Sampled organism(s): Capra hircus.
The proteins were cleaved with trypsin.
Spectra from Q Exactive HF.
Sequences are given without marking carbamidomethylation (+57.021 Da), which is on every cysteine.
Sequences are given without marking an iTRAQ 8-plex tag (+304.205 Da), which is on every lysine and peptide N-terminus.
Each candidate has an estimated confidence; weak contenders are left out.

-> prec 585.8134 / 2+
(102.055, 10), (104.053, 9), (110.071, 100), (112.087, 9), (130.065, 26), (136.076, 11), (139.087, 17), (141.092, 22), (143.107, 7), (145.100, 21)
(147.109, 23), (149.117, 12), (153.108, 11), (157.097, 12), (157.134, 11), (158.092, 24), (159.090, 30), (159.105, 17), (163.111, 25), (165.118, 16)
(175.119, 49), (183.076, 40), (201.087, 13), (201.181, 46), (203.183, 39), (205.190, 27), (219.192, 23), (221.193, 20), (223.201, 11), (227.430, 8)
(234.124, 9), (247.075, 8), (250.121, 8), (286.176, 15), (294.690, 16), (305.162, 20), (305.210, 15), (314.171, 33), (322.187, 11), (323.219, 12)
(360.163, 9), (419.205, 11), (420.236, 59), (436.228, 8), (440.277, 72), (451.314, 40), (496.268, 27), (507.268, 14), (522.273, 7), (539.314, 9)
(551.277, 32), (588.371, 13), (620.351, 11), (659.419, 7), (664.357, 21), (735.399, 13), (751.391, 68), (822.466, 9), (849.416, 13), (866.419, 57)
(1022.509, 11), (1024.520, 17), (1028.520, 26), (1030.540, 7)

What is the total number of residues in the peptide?
The peptide has 7 residues.

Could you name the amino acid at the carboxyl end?
R (arginine).

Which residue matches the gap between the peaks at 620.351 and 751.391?
gap=131.040; residue=methionine (M); residue mass=131.040

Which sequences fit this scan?
DMLANFR (secure)

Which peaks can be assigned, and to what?
  104.05 imm(M)
  112.09 imm(R-NH3)
  158.09 y1-NH3
  175.12 y1
  305.16 y2-NH3
  305.21 whole tag
  322.19 y2
  419.21 y3-NH3
  420.24 b1
  436.23 y3
  507.27 y4
  551.28 b2
  620.35 y5
  664.36 b3
  735.40 b4
  751.39 y6

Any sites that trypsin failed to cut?
No missed cleavages.